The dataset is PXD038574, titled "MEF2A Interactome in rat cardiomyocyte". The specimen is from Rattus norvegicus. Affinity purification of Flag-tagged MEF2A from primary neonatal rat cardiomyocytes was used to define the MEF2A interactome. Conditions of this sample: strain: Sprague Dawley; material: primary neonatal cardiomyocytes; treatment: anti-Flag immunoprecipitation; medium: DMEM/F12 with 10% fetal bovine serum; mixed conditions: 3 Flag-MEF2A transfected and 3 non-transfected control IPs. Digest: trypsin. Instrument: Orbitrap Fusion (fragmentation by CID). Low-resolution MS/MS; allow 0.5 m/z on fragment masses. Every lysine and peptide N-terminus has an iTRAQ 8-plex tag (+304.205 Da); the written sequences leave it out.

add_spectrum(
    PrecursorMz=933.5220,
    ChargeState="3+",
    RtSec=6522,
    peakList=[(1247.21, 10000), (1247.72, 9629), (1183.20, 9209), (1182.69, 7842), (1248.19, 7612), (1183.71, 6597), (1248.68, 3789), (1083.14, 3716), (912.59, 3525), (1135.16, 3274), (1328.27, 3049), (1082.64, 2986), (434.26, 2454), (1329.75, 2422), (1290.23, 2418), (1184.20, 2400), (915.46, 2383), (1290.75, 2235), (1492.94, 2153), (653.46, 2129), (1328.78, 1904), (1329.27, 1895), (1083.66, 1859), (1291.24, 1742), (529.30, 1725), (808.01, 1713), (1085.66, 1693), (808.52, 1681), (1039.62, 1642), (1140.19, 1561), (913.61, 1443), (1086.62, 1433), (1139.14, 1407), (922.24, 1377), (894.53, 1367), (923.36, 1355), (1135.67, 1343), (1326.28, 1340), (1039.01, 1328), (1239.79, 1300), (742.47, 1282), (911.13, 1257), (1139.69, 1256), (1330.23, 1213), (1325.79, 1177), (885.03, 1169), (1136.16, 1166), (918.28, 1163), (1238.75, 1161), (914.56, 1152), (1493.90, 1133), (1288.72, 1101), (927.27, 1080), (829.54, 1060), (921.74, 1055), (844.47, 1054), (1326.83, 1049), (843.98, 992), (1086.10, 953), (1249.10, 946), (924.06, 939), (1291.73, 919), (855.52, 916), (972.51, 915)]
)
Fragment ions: b1 434.26 | y5 529.30 | y7 742.47 | b13++ 808.52 | b14++ 843.98 | y8 855.52 | b15++ or y9-H2O 894.53 | y18++ 911.13 | y9 912.59 | y9 iso1 913.61 | b17++ 972.51 | y21++ 1039.62 | y22++ 1083.14 | b19++ 1086.10 | b20++ 1135.67 | y23++ 1139.69 | y24++ 1183.20 | b10-H2O 1288.72 | y15 1492.94 | y15 iso1 1493.90
Rank 1: ESLSGQ(deam)AATRPLVATVGLNVPASVR (confidence 75%); else another sequence or form (confidence 25%)
Observed mass: 2797.544 Da